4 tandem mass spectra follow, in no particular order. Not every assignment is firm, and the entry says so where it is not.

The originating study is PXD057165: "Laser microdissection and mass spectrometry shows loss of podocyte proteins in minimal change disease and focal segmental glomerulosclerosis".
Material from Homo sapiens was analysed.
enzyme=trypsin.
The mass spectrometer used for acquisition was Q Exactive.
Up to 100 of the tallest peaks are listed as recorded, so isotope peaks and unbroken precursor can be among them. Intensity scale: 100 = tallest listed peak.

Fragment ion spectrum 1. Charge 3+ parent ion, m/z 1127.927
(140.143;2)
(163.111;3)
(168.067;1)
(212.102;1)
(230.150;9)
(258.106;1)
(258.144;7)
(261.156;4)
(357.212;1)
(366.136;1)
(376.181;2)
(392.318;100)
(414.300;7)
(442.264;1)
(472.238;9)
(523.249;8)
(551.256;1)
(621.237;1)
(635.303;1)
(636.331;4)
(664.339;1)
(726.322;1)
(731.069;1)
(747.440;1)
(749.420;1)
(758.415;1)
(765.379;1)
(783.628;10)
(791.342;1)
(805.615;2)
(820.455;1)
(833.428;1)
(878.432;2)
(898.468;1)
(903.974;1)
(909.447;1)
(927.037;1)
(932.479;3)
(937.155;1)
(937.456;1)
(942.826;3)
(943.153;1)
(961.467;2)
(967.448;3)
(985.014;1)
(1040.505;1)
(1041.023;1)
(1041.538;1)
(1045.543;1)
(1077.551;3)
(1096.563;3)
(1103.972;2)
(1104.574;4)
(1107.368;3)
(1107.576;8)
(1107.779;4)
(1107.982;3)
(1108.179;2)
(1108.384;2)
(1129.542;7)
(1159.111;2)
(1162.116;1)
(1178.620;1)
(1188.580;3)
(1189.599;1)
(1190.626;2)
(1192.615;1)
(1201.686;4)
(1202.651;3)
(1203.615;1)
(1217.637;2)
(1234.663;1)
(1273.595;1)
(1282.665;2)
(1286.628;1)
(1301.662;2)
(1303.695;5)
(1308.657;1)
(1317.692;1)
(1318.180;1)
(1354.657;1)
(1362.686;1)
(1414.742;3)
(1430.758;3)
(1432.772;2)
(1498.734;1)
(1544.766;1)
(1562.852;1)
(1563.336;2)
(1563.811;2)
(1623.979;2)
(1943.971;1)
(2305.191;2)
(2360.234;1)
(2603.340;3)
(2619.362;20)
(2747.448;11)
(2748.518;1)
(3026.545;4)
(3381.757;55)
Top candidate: [Carbamidomethyl]-SIVDYKPNLDLLEQQHQLIQEALIFDNK
Reliability: 0.40
Could also be: n/a
Neutral mass: 3380.759 Da
Annotated peaks: a2 at 230.150; b2 at 258.144; y2 at 261.156; b3 at 357.212; y3 at 376.181; b4 at 472.238; y4 at 523.249; b5 at 635.303; y5 at 636.331; y6 at 749.420; y7 at 820.455; b15-H2O^2 at 898.468; y15-H2O^2 at 903.974; y8-NH3 at 932.479; y9 at 1077.551; b18^2 at 1096.563; y10 at 1190.626; y22-NH3^2 at 1301.662; b22-NH3^2 at 1308.657; y12-NH3 at 1414.742; b19 at 2305.191; y22 at 2619.362; y23 at 2747.448; prec at 3381.757

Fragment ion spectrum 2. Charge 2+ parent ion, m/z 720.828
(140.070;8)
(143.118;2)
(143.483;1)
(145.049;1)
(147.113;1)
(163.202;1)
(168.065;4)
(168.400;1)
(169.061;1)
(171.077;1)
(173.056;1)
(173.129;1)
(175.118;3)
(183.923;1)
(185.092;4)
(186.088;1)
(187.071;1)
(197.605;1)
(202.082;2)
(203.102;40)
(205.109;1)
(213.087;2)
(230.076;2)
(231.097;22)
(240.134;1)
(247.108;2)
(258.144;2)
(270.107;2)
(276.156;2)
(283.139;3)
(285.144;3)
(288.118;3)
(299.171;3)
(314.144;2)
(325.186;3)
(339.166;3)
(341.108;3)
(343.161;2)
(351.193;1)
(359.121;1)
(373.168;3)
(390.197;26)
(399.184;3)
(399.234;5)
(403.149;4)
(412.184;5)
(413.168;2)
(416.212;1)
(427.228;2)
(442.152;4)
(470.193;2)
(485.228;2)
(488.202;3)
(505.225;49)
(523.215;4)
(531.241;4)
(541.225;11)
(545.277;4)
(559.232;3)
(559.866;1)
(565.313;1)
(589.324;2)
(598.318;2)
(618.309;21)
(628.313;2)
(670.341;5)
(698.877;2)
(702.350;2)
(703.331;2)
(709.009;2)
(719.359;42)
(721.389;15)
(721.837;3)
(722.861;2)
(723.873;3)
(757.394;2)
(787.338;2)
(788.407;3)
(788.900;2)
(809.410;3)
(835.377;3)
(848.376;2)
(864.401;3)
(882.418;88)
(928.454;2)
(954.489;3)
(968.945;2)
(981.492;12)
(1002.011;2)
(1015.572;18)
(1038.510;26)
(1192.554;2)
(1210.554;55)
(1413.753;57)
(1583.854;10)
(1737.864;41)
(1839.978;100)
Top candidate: TEGDGVYTLN[Deamidated]NEK
Reliability: 0.98
Could also be: n/a
Neutral mass: 1439.641 Da
Order taken from the database: T1-E2, Y7-T8
Annotated peaks: y1 at 147.113; internal-EG-H2O at 169.061; internal-GD at 173.056; internal-EG at 187.071; internal-N[Deamidated]N-CO at 202.082; a2 at 203.102; b2-H2O at 213.087; internal-N[Deamidated]N at 230.076; b2 at 231.097; y2-H2O at 258.144; b3-H2O at 270.107; y2 at 276.156; b3 at 288.118; internal-N[Deamidated]NE-H2O at 341.108; internal-LN[Deamidated]N at 343.161; internal-N[Deamidated]NE at 359.121; y3-NH3 at 373.168; y3 at 390.197; b4 at 403.149; b5-H2O at 442.152; y4-NH3 at 488.202; y4 at 505.225; a6 at 531.241; b6-H2O at 541.225; b6 at 559.232; y5 at 618.309; y7-H2O at 864.401; y7 at 882.418; y8 at 981.492; y9 at 1038.510; y11-H2O at 1192.554; y11 at 1210.554

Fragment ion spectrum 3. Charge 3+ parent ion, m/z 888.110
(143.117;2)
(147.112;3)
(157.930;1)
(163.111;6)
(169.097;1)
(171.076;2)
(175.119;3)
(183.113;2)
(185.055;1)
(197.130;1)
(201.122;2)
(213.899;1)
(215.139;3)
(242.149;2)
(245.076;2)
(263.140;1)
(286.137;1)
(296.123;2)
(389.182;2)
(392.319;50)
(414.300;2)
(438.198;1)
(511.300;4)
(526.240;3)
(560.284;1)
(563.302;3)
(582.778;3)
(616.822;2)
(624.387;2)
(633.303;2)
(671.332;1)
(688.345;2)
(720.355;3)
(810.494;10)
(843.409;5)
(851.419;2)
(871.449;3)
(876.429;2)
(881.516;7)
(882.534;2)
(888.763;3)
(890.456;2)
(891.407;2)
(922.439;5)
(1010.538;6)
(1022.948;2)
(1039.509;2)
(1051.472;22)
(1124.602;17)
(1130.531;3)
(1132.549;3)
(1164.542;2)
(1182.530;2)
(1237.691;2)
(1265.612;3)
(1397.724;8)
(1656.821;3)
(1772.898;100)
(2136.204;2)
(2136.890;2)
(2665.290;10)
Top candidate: FSK[Methyl]VEDMAELTC[Carbamidomethyl]LNEASVLHNLK
Reliability: 0.55
Could also be: FSKVE[Methyl]DMAELTC[Carbamidomethyl]LNEASVLHNLK (0.15); FSKVED[Methyl]MAELTC[Carbamidomethyl]LNEASVLHNLK (0.15)
Neutral mass: 2661.308 Da
Annotated peaks for the leading candidate: y1 at 147.112; y4 at 511.300; b9^2 at 526.240; b10^2 at 582.778; y5 at 624.387; b11^2 at 633.303; b6 at 720.355; y7 at 810.494; y8 at 881.516; b15^2 at 891.407; b8 at 922.439; b9 at 1051.472; y10 at 1124.602; b10 at 1164.542; y11 at 1237.691; b11 at 1265.612; y12 at 1397.724

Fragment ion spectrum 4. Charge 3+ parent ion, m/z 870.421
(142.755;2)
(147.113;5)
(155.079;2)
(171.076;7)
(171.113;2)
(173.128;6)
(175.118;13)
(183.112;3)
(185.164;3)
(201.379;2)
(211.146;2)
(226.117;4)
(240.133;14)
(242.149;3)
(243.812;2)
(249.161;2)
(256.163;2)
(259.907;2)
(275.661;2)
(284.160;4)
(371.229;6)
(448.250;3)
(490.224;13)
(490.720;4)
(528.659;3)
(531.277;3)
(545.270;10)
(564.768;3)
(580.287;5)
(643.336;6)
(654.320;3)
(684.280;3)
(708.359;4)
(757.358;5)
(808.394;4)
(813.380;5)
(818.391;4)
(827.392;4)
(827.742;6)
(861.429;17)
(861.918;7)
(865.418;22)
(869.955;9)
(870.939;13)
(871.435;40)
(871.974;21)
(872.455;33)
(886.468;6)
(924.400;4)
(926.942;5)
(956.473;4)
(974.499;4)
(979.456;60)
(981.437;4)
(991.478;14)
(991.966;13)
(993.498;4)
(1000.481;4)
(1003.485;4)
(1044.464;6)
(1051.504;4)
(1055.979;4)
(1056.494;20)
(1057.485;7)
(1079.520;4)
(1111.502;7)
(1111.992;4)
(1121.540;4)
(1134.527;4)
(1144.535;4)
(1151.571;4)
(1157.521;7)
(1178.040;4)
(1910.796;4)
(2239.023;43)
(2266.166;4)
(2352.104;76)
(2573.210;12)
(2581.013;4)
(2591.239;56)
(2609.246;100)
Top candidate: EKLQEEMLQREEAEN[Deamidated]TLQSFR
Reliability: 0.50
Could also be: EKLQEEMLQREEAENTLQ[Deamidated]SFR (0.15); EKLQEEMLQ[Deamidated]REEAENTLQSFR (0.15)
Neutral mass: 2608.241 Da
Annotated peaks for the leading candidate: y1 at 175.118; b2-H2O at 240.133; b3 at 371.229; b10^2 at 643.336; b6 at 757.358; y14^2 at 861.429; y15^2 at 926.942; y16^2 at 991.478; y17^2 at 1055.979; y18-NH3^2 at 1111.502; b19^2 at 1144.535; y18 at 2239.023; y19 at 2352.104; prec at 2609.246